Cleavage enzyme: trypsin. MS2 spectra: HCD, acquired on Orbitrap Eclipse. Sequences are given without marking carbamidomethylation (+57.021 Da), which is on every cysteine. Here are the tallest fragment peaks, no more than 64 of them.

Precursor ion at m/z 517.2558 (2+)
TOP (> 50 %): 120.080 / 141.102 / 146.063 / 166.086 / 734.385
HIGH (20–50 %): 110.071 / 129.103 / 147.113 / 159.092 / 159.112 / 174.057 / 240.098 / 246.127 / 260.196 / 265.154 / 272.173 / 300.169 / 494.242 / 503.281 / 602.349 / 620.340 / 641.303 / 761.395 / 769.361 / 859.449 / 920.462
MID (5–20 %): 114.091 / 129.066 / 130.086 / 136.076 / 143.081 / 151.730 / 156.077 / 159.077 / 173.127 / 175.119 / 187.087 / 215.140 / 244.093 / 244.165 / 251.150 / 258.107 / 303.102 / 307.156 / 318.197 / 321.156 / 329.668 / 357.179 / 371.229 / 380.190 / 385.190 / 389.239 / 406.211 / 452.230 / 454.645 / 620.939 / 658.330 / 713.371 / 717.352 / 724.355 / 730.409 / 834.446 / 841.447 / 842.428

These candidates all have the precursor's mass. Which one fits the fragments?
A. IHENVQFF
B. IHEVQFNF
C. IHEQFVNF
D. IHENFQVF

Chosen: D (IHENFQVF).

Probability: 0.99
Peak labels:
| m/z | ion |
|---|---|
| 120.080 | imm. F |
| 166.086 | y1 |
| 769.361 | b6 |
| 641.303 | b5 |
| 110.071 | imm. H |
| 265.154 | y2 |
| 494.242 | b4 |
| 251.150 | b2 |
| 321.156 | b5^2+ |
| 380.190 | b3 |
| 385.190 | b6^2+ |